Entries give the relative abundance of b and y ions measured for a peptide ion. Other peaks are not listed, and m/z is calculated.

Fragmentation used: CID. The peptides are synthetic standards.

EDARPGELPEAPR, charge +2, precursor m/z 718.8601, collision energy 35
343.21 5 y3
472.22 1 b4
569.30 1 y5
596.83 100 y11++
654.34 4 y12++
682.39 4 y6
755.33 2 b7
965.51 7 y9
1094.51 4 b10
1165.55 1 b11

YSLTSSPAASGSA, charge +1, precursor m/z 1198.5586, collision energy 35
392.18 2 y5
465.23 2 b4
560.27 100 y7
639.30 3 b6
647.30 24 y8
734.33 12 y9
807.39 9 b8
835.38 18 y10
878.43 20 b9
948.46 21 y11
965.46 22 b10
1022.48 13 b11
1035.50 2 y12
1109.51 57 b12

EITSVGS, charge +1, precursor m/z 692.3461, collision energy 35
262.14 2 y3
344.18 6 b3
349.17 6 y4
431.21 10 b4
450.22 19 y5
530.28 100 b5
563.30 4 y6
587.30 31 b6

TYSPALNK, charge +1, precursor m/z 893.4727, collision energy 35
261.16 4 y2
374.24 11 y3
445.28 4 y4
520.24 5 b5
542.33 100 y5
629.36 49 y6
633.32 14 b6
747.37 9 b7
792.43 2 y7

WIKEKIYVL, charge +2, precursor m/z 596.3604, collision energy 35
231.17 9 y2
300.17 18 b2
394.23 3 y3
399.75 2 b6++
428.27 2 b3
446.78 20 y7++
481.28 7 b7++
503.32 4 y8++
507.32 3 y4
530.81 100 b8++
557.31 5 b4
635.41 7 y5
685.40 4 b5
764.46 19 y6
798.49 16 b6
892.55 66 y7
961.55 20 b7
1005.63 4 y8
1060.62 6 b8

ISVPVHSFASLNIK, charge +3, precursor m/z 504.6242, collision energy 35
201.12 11 b2
300.19 1 b3
317.19 1 b6++
360.71 1 b7++
374.24 1 y3
434.24 1 b8++
440.25 2 y8++
469.76 2 b9++
487.32 8 y4
496.31 3 b5
508.78 1 y9++
558.31 1 y10++
574.36 3 y5
606.84 62 y11++
626.84 3 b12++
633.37 6 b6
645.39 5 y6
656.37 65 y12++
683.38 1 b13++
699.89 100 y13++
792.46 2 y7
879.49 3 y8

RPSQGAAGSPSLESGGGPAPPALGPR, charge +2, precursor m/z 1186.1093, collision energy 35
442.28 5 y4
469.25 2 b4
513.31 2 y5
526.27 3 b5
597.31 5 b6
610.37 6 y6
668.35 5 b7
691.84 6 b15++
707.42 39 y7
725.37 6 b8
748.86 2 b17++
778.46 2 y8
797.38 1 b18++
812.40 13 b9
823.93 7 y18++
832.90 2 b19++
875.51 16 y9
881.43 3 b20++
909.45 2 b10
932.53 14 y10
951.99 3 y22++
965.47 3 b22++
989.55 10 y11
996.49 7 b11
1022.02 2 b23++
1046.57 16 y12
1050.53 2 b24++
1099.05 6 b25++
1109.57 7 b12
1133.61 100 y13
1238.61 55 b13
1262.65 8 y14
1325.64 7 b14
1375.73 7 y15
1382.67 7 b15
1439.69 9 b16
1462.76 3 y16
1496.71 10 b17
1559.82 30 y17
1593.76 2 b18
1646.85 15 y18
1664.80 38 b19
1703.87 9 y19
1761.85 2 b20
1774.91 6 y20
1845.95 5 y21
1902.97 7 y22
1929.94 3 b22

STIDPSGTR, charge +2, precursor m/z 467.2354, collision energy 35
175.12 8 y1
189.09 18 b2
259.14 10 y5++
276.17 5 y2
302.17 6 b3
333.19 2 y3
373.20 16 y7++
417.20 59 b4
420.22 4 y4
423.72 5 y8++
514.25 4 b5
517.27 100 y5
601.28 2 b6
632.30 83 y6
658.30 1 b7
745.38 43 y7
759.35 4 b8

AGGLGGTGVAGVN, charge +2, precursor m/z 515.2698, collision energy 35
186.09 1 b3
232.13 3 y2
289.15 12 y3
299.17 7 b4
356.19 8 b5
360.19 35 y4
413.21 3 b6
459.26 8 y5
571.28 2 b8
617.33 7 y7
670.35 30 b9
674.35 6 y8
731.37 13 y9
741.39 29 b10
798.41 6 b11
844.45 3 y10
897.48 100 b12

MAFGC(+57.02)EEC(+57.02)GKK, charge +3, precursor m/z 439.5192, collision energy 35
203.08 14 b2
311.15 1 y5++
350.15 2 b3
455.69 2 y7++
484.20 17 y8++
492.26 1 y4
557.74 100 y9++
593.26 80 y10++

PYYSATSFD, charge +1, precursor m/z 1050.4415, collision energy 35
424.19 38 b3
511.22 28 b4
540.23 5 y5
582.26 46 b5
627.26 21 y6
683.30 74 b6
770.34 74 b7
790.33 49 y7
917.40 100 b8
953.39 3 y8

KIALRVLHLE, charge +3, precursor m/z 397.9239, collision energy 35
121.60 10 b2++
148.06 53 y1
157.12 4 b3++
199.61 6 y3++
213.66 8 b4++
242.19 12 b2
256.15 7 y4++
261.14 36 y2
291.71 6 b5++
305.68 11 y5++
313.22 12 b3
341.24 22 b6++
383.73 56 y6++
398.20 4 y3
426.31 4 b4
440.27 10 y7++
466.31 75 b8++
475.79 82 y8++
511.29 7 y4
522.86 97 b9++
532.33 100 y9++
582.41 1 b5
610.36 3 y5
681.48 11 b6